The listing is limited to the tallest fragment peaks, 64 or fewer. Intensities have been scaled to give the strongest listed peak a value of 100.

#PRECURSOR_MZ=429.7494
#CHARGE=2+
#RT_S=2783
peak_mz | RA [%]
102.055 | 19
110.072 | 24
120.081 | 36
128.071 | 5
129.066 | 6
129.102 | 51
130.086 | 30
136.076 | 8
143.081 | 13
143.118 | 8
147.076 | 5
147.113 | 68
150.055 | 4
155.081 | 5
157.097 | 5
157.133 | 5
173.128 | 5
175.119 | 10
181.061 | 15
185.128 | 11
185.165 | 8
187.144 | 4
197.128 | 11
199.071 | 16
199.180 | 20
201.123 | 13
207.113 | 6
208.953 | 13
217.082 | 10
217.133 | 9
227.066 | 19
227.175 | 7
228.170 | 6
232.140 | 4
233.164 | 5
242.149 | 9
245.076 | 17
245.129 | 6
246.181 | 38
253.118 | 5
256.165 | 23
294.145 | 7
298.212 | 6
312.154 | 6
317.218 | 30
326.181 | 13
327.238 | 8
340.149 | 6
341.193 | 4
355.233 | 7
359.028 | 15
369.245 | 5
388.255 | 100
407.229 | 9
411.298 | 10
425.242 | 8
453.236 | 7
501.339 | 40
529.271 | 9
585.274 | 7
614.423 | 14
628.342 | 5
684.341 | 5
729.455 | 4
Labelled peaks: 147.113 (y1), 246.181 (y2), 317.218 (y3), 388.255 (y4), 501.339 (y5), 614.423 (y6), 729.455 (y7), 245.076 (b2), 129.102 (y1-H2O), 130.086 (y1-NH3), 228.170 (y2-H2O), 227.066 (b2-H2O), 340.149 (b3-H2O), 453.236 (b4-H2O), 102.055 (a1), 217.082 (a2), 143.081 (internal-AA), 157.133 (internal-IA-CO), 185.128 (internal-IA), 199.180 (internal-LI-CO), 227.175 (internal-LI), 242.149 (internal-AAV), 256.165 (internal-IAA), 298.212 (internal-LIA), 355.233 (internal-IAAV)
Likeliest peptide: EDLIAAVK (99%)
Modifications: none; Mass error: -1.8 ppm; Protein match: RNA helicase (l(2)37Cb, Q9VIZ3); Location: 259-266; Taxon: Drosophila melanogaster; Observed mass: 857.484 Da

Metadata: The sample was obtained from Drosophila melanogaster. The digest was prepared with trypsin. Fragmentation: HCD; instrument: Q Exactive.